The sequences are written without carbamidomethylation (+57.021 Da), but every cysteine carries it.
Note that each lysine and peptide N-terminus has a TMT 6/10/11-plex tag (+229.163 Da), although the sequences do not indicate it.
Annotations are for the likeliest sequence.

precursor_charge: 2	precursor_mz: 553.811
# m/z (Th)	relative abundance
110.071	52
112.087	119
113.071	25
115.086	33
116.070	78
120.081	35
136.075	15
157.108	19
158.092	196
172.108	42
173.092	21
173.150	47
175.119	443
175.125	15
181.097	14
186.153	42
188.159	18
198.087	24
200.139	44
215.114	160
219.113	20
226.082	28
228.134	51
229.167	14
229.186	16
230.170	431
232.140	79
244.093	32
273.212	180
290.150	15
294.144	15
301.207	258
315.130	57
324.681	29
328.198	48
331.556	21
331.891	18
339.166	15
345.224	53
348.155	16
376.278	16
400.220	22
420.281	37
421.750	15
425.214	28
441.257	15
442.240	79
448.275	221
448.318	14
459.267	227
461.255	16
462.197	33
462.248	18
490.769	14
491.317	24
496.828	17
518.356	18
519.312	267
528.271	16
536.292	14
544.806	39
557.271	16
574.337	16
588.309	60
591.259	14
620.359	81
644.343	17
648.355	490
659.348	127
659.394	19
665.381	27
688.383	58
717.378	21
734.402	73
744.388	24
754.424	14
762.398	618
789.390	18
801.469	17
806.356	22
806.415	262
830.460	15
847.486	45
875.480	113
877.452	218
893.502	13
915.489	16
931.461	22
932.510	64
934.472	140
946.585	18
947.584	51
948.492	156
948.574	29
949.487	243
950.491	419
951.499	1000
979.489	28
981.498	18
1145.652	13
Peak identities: y1 175.119, y2 232.140, y3 345.224, y4 459.267, y5 588.309, y6 659.348, y7 806.415, b1 301.207, b2 448.275, b3 519.312, b4 648.355, b5 762.398, b6 875.480, b7 932.510, y1-H2O 157.108, y1-NH3 158.092, y2-NH3 215.114, y3-NH3 328.198, y4-H2O 441.257, y4-NH3 442.240, y7-NH3 789.390, b5-H2O 744.388, a1 273.212, a2 420.281, a3 491.317, a4 620.359, a5 734.402, a6 847.486, parent-H2O++ 544.806, internal NL-CO 200.139, internal FA 219.113, internal EN-H2O 226.082, internal NL 228.134, internal EN 244.093, internal AEN 315.130, internal FAE 348.155, internal FAEN 462.197, R-NH3 immonium 112.087, F immonium 120.081, intact tag 230.170
Peptide: AFAENLGR
How sure: 99%
Cleavages seen: 7 of 7
Protein: Probable D-lactate dehydrogenase, mitochondrial (Ldhd, Q7TNG8)
Residues: 423-430
Organism: Mus musculus
Order taken from the database: none

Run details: The sample was taken from Mus musculus. Sample conditions: strain: C57BL/6N; sex: male and female mixed in TMT set. The digesting enzyme was trypsin. Mass spectrometer: Orbitrap Exploris 240. Fragmentation method: HCD.